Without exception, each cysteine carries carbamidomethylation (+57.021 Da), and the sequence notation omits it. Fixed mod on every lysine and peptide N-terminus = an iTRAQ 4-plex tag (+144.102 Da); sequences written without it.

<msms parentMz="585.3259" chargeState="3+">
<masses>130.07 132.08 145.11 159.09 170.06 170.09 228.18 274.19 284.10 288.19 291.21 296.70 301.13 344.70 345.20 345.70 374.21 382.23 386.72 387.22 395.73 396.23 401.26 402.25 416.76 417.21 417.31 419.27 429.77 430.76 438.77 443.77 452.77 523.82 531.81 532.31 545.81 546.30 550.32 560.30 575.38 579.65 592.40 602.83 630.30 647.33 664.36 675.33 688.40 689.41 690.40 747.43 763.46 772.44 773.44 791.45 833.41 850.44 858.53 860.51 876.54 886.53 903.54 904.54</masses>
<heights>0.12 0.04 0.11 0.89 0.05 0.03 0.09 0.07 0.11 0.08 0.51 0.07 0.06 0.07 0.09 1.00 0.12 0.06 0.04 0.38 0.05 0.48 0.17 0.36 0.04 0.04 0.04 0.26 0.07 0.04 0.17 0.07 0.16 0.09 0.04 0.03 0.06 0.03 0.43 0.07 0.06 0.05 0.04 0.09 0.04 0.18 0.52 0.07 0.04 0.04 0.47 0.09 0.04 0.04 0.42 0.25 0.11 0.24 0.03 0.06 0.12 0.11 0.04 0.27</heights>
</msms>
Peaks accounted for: 291.21 y1 | 419.27 y2 | 550.32 y3 | 664.36 y4 | 850.44 y5 | 417.31 b1 | 575.38 b3 | 288.19 b3++ | 690.40 b4 | 345.70 b4++ | 791.45 b5 | 396.23 b5++ | 904.54 b6 | 452.77 b6++ | 545.81 b7++ | 602.83 b8++ | 401.26 y2-H2O | 402.25 y2-NH3 | 532.31 y3-H2O | 647.33 y4-NH3 | 833.41 y5-NH3 | 417.21 y5-NH3++ | 773.44 b5-H2O | 387.22 b5-H2O++ | 886.53 b6-H2O | 443.77 b6-H2O++ | 763.46 a5 | 876.54 a6 | 579.65 precursor-NH3+++ | 301.13 int(WN) | 159.09 imm(W) | 145.11 tag ion
Top candidate: KSADTLWNMQK
ID confidence: secure, 99%
Precursor error: +0.0 ppm; Share of listed intensity explained: 80%; Cleavages seen: 9 of 10; Taxon: Mus musculus; Order taken from the database: S2-A3

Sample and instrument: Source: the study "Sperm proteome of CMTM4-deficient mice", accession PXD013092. Sampled organism(s): Mus musculus. Sample details: material: sperm; itraq mix: Cmtm4 knockout and wild type. The proteins underwent trypsin digestion. The instrument was Q Exactive.